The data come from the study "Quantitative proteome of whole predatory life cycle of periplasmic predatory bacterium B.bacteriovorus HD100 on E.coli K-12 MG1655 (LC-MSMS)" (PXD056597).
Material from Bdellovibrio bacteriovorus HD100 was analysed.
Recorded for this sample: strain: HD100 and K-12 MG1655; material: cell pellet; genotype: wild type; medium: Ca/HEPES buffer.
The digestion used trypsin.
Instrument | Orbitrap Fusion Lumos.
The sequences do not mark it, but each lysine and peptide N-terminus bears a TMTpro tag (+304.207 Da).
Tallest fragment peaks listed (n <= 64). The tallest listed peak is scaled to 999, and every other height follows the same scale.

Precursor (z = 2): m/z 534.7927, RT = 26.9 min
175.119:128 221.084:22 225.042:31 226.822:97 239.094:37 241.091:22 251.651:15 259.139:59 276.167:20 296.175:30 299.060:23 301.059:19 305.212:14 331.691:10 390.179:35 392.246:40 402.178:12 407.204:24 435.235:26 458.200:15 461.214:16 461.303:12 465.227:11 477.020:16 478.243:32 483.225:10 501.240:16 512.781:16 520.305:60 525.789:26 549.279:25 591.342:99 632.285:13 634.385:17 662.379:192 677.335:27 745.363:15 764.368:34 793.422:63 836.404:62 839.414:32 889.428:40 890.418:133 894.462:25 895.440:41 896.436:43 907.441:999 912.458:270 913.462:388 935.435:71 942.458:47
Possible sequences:
#1 SQAAMTR (near certain)
Formula: C37[13C]7H78N12[15N]2O14S
Theoretical neutral mass: 1067.5718 Da
Explained intensity: 26%
Backbone bonds with an ion: 6 of 6
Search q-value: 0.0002
Fragment ions:
* 175.12 = y1
* 276.17 = y2
* 407.20 = y3
* 478.24 = y4
* 549.28 = y5
* 677.34 = y6
* 392.25 = b1
* 520.31 = b2
* 591.34 = b3
* 662.38 = b4
* 793.42 = b5
* 894.46 = b6
* 259.14 = y2-NH3
* 390.18 = y3-NH3
* 461.21 = y4-NH3
* 634.39 = a4
* 525.79 = p-H2O^2
* 402.18 = QAAM internal
* 305.21 = cleaved tag